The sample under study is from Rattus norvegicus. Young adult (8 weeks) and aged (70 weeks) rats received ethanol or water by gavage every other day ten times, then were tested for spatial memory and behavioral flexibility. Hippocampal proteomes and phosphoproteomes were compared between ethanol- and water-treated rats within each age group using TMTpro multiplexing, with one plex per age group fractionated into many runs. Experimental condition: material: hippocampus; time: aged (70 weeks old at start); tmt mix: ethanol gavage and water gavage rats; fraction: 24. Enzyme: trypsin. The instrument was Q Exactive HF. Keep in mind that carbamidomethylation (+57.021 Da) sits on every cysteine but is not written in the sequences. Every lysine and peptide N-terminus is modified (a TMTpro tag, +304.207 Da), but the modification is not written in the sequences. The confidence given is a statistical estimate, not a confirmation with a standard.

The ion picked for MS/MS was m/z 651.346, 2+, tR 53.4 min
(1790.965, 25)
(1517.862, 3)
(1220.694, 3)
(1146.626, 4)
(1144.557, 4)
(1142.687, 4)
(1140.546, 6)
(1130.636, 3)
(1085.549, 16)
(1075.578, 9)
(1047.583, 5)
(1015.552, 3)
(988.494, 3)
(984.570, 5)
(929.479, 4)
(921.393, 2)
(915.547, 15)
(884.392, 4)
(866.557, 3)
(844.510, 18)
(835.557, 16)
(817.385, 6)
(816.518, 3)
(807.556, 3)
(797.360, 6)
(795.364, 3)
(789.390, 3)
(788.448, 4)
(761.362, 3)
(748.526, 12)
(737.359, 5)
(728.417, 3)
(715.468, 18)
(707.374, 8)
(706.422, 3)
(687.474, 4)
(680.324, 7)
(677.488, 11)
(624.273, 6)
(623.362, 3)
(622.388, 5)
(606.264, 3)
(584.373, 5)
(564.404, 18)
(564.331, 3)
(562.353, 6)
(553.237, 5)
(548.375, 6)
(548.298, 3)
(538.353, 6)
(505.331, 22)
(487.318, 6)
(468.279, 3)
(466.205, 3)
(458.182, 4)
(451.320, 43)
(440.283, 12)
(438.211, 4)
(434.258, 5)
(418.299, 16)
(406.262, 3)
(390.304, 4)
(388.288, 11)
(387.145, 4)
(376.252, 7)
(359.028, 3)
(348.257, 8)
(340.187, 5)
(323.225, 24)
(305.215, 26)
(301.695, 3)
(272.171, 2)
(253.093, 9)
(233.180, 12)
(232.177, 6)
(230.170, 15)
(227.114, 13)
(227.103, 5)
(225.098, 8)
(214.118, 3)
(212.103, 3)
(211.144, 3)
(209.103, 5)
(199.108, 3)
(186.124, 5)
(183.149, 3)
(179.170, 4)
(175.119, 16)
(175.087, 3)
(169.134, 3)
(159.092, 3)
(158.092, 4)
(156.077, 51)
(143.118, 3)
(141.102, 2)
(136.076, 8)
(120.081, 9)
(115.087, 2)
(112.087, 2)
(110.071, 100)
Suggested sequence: LSPLEACAH (0.99)
PTMs: only the fixed ones | Intensity explained: 41% | From protein: Glycogen synthase kinase-3 alpha (Gsk3a, P18265) | Cleavage: one end was not made by the enzyme | Stretches of unproven order: P3-L4
Fragment matches: 110.071 H immonium, 156.077 y1, 209.103 y2-H2O, 227.114 y2, 305.215 whole tag, 340.187 int(PLE), 387.145 y3, 390.304 a1, 418.299 b1, 458.182 y4, 487.318 b2-H2O, 505.331 b2, 584.373 b3-H2O, 687.474 a4, 715.468 b4, 797.360 y7, 816.518 a5, 844.510 b5, 884.392 y8, 915.547 b6, 1047.583 a7, 1075.578 b7